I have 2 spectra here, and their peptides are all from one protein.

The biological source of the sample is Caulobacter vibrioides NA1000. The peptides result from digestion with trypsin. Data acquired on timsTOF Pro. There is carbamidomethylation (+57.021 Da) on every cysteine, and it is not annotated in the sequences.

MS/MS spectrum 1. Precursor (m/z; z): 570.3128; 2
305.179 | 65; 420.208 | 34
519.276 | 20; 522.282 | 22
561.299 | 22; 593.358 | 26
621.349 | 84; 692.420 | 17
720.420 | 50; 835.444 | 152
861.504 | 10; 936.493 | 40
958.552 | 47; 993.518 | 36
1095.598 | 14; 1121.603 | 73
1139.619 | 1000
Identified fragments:
- 305.179: y3
- 420.208: y4
- 519.276: y5
- 522.282: b4
- 621.349: b5
- 720.420: b6
- 835.444: b7
- 936.493: b8
- 993.518: b9
- 593.358: a5
- 692.420: a6
- 1139.619: precursor
Candidate peptides: {"RFFAVVDTGK": 0.99}

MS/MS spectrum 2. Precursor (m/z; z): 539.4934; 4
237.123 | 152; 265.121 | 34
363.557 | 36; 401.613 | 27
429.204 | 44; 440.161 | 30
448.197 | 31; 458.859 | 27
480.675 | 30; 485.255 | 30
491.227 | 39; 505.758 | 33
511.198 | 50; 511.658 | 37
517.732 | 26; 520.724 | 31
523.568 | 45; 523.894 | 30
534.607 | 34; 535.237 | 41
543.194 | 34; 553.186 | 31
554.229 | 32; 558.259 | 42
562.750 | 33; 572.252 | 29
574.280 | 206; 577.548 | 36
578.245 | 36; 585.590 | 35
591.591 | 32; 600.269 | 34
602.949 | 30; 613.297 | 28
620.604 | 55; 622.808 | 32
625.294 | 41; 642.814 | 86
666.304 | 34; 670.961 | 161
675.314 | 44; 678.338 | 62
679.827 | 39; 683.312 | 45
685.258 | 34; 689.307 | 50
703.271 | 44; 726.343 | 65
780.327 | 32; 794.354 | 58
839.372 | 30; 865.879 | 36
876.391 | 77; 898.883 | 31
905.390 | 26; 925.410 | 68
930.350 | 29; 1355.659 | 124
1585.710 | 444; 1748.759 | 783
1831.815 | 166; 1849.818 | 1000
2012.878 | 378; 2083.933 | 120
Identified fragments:
- 625.294: y5
- 726.343: y6
- 505.758: y8++
- 574.280: y9++
- 642.814: y10++
- 1355.659: y11
- 678.338: y11++
- 1585.710: y13
- 1748.759: y14
- 1849.818: y15
- 925.410: y15++
- 2012.878: y16
- 2083.933: y17
- 794.354: b14++
- 865.879: y14-H2O++
- 1831.815: y15-H2O
- 535.237: precursor-NH3++++
Candidate peptides: {"AAYTYDDAHHRQTGEYTR": 0.99}

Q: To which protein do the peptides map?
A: TonB-dependent receptor (CCNA_00210, A0A0H3C4Q2).

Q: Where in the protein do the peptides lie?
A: RFFAVVDTGK (189-198), AAYTYDDAHHRQTGEYTR (407-424).

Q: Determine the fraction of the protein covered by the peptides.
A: 3% (28 of 803 residues).